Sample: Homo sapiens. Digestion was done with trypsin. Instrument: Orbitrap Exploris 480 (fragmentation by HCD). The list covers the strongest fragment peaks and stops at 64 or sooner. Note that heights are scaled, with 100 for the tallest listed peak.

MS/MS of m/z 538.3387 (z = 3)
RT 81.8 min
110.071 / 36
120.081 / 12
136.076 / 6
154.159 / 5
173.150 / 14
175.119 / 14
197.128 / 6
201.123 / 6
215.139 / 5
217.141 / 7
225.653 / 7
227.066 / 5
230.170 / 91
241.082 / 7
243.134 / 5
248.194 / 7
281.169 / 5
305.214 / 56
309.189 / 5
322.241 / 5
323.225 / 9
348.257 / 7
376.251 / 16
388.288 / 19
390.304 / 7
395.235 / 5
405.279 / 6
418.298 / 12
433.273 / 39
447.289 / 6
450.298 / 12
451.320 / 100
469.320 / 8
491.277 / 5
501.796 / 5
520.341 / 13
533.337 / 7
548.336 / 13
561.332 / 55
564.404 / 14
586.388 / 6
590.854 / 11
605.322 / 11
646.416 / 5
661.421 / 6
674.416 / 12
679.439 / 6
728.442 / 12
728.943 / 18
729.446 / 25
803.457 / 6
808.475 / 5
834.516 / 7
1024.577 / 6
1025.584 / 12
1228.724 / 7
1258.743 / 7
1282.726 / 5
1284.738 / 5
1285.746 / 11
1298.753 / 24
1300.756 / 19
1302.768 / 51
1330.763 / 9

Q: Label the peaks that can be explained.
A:
451.32	y1
305.21	whole tag
376.25	b1
548.34	b3
520.34	a3
120.08	imm F
834.52	y4-NH3
533.34	y6^2+
348.26	a1
661.42	b4
447.29	b2

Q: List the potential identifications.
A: [TMTpro]-AATITPFRK[TMTpro]
Certainty: secure, 99%

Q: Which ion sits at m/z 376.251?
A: At m/z 376.251 the ion is b1, which denotes the first residue (A), charge 1+.